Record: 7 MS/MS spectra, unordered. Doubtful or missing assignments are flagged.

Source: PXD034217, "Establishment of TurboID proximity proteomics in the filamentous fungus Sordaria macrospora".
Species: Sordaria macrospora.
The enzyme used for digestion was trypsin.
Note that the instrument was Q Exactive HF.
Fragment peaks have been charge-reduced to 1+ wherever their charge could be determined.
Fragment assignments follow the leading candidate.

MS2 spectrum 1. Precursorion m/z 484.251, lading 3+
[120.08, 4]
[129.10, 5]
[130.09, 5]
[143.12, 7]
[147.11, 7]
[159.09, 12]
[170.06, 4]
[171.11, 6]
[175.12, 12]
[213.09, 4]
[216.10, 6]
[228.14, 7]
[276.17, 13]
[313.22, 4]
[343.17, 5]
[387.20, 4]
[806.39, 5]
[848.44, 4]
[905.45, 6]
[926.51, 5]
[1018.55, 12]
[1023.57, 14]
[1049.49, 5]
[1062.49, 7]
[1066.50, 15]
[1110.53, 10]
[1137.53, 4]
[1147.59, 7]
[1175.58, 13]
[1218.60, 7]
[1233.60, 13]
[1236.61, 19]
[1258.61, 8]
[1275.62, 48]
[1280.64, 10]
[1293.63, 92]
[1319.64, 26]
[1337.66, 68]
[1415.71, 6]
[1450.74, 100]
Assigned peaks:
mz,ion
143.12,a2
171.11,b2
175.12,y1
228.14,b3
276.17,y2
1110.53,y10
1147.59,a12
1175.58,b12
1280.64,y12
1319.64,y13-H2O
1337.66,y13
1450.74,precursor
Peptide: LGGIPMGVIAVETR with a calcium ion in place of two protons (+37.947 Da); the site is not settled, 40%
Precursor neutral mass: 1449.731 Da

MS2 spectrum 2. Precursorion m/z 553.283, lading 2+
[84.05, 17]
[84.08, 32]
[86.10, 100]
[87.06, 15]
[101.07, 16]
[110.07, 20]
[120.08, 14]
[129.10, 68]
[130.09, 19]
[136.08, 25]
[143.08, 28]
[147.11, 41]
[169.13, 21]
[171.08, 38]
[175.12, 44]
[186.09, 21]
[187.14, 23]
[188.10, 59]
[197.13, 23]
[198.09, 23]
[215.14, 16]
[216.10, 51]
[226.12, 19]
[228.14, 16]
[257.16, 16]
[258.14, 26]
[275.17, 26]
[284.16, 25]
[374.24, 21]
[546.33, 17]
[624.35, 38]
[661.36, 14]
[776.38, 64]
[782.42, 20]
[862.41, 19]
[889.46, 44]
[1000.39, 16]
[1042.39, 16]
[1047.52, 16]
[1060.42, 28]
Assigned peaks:
mz,ion
84.05,immonium Q-NH3
84.08,immonium K-NH3
86.10,immonium L/I
87.06,a1
101.07,immonium Q
129.10,y1-H2O
130.09,y1-NH3
147.11,y1
187.14,int(TL-CO)
188.10,a2
197.13,int(TL-H2O)
198.09,b2-H2O
215.14,int(TL)
216.10,b2
228.14,int(VQ)
257.16,y2-H2O
258.14,y2-NH3
275.17,y2
374.24,y3
546.33,y5
776.38,y7
889.46,y8
Peptide: NTLDDATVQK at M+1, 99%
Mods: none
Formula: C45H77N13O19
Monoisotopic mass: 1103.5459 Da
Intensity explained: 63%
Bonds covered: 6 of 9
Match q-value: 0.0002
From protein: TATA-binding protein interacting (TIP20) domain-containing protein (SMACR_07972, A0A8S8ZMD9)
Position in protein: 802-811
Precursor neutral mass: 1104.551 Da (M+1 peak)

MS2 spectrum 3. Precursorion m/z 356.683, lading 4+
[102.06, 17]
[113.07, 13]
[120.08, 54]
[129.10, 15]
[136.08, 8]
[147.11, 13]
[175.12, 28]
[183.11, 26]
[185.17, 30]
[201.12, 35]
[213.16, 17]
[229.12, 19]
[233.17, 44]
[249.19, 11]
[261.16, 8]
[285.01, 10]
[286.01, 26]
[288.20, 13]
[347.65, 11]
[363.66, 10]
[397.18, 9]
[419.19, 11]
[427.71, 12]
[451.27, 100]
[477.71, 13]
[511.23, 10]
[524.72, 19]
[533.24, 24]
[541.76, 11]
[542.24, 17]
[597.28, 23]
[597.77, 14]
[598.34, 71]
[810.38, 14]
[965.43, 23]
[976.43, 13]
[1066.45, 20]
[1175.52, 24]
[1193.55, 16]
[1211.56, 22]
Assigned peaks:
mz,ion
102.06,immonium E
129.10,y1-H2O
147.11,y1
185.17,a2
213.16,b2
261.16,y2
541.76,y9^2
597.28,y10-H2O^2
597.77,y10-NH3^2
965.43,y8-H2O
1193.55,y10-H2O
1211.56,y10
Peptide: IVEVEVTQLNNK + a calcium ion in place of two protons (+37.947 Da) (site open), 40%
Precursor neutral mass: 1422.703 Da

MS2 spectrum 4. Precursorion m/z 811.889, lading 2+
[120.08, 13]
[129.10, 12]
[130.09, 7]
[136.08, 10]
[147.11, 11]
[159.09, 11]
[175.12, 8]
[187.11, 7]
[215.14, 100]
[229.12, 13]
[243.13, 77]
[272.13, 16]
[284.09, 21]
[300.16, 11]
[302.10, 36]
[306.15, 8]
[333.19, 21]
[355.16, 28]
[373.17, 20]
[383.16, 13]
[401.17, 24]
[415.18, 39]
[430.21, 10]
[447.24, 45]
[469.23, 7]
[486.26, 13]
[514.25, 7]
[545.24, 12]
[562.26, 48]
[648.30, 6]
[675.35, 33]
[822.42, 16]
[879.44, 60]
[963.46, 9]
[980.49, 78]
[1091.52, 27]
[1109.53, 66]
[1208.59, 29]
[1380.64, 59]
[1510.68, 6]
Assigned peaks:
mz,ion
120.08,immonium F
129.10,y1-H2O
130.09,y1-NH3
147.11,y1
159.09,immonium W
215.14,a2
229.12,int(VE)
243.13,b2
272.13,int(GDV)
284.09,int(EGD-H2O)
300.16,b3
302.10,int(EGD)
306.15,int(TGF)
333.19,y2
401.17,int(EGDV)
415.18,b4
430.21,y3-NH3
447.24,y3
486.26,a5
514.25,b5
545.24,y4-NH3
562.26,y4
675.35,y5
822.42,y6
879.44,y7
963.46,y8-NH3
980.49,y8
1091.52,y9-H2O
1109.53,y9
1208.59,y10
1380.64,y12
Peptide: IEGDVETGFIDNWK, 99%
Mods: none
Formula: C73H107N17O25
Monoisotopic mass: 1621.7624 Da
Intensity explained: 90%
Bonds covered: 12 of 13
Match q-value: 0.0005
From protein: Uncharacterized protein (SMACR_01282, A0A8S8ZXI4)
Position in protein: 488-501
Precursor neutral mass: 1621.763 Da
Termini: one end was not made by the enzyme

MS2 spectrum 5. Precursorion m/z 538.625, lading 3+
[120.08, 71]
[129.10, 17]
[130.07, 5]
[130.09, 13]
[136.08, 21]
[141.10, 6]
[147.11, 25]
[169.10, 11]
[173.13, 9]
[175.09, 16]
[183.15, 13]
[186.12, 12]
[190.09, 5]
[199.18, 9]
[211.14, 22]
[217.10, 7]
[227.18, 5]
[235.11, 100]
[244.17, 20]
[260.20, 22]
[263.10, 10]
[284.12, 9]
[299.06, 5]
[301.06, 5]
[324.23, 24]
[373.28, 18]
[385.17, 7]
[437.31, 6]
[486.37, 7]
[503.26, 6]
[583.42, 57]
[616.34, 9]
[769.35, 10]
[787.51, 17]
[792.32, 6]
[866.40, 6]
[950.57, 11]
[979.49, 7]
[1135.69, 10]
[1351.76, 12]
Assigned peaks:
mz,ion
120.08,immonium F
129.10,y1-H2O
130.09,y1-NH3
136.08,immonium Y
147.11,y1
183.15,int(PI-CO)
199.18,int(II-CO)
211.14,int(PI)
227.18,int(II)
235.11,a2
260.20,y2
263.10,b2
324.23,int(PII)
373.28,y3
437.31,int(PIII)
486.37,y4
583.42,y5
787.51,y7
950.57,y8
1135.69,y9
1351.76,y11
Peptide: DFTDK[Carbamidomethyl]YGFPIIIK, 65%; DFTD[Carbamidomethyl]KYGFPIIIK, 5%
The doubt is over which residue is modified.
Precursor neutral mass: 1612.853 Da

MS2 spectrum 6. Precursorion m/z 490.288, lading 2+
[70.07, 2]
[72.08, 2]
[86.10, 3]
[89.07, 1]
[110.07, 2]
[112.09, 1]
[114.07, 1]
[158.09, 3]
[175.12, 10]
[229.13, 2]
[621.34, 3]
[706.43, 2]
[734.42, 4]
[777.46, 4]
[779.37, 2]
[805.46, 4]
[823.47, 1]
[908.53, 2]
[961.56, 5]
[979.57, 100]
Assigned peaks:
mz,ion
72.08,immonium V
86.10,immonium L/I
112.09,immonium R-NH3
158.09,y1-NH3
175.12,y1
621.34,b5
777.46,a7
805.46,b7
979.57,precursor
Peptide: KELLVAIR with a potassium ion in place of a proton (+37.956 Da) (unlocalised), 30%
Precursor neutral mass: 978.561 Da

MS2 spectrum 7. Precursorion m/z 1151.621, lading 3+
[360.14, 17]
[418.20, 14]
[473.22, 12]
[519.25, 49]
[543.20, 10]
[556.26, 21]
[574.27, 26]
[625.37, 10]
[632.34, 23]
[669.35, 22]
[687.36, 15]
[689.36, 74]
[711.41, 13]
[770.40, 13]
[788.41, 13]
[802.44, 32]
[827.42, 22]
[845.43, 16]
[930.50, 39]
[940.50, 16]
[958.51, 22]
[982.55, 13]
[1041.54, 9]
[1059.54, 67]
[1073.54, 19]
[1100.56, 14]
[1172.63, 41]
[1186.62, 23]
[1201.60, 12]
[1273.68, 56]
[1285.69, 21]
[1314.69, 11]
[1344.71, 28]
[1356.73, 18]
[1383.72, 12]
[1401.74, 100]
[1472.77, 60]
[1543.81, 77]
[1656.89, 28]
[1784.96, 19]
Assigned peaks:
mz,ion
360.14,int(TEE)
418.20,y3
473.22,int(ITEE)
519.25,y4
556.26,b5-H2O
574.27,b5
632.34,y5
669.35,b6-H2O
687.36,b6
689.36,y6
770.40,b7-H2O
788.41,b7
802.44,y7
827.42,b8-H2O
845.43,b8
930.50,y8
940.50,b9-H2O
958.51,b9
1041.54,y9-H2O
1059.54,y9
1073.54,b10
1172.63,y10
1186.62,b11
1273.68,y11
1285.69,b12
1344.71,y12
1356.73,b13
1383.72,y13-H2O
1401.74,y13
1472.77,y14
1543.81,y15
1656.89,y16
1784.96,y17
Peptide: TITEEITGIDIVAAQIQIAAGATLEQLGLTQDR, 99%
Mods: none
Formula: C149H254N40O53
Monoisotopic mass: 3451.8410 Da
Intensity explained: 92%
Bonds covered: 24 of 32
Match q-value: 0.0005
From protein: Pyruvate carboxylase (SMACR_05967, A0A8S8ZUM7)
Position in protein: 321-353
Precursor neutral mass: 3451.841 Da
Termini: one end was not made by the enzyme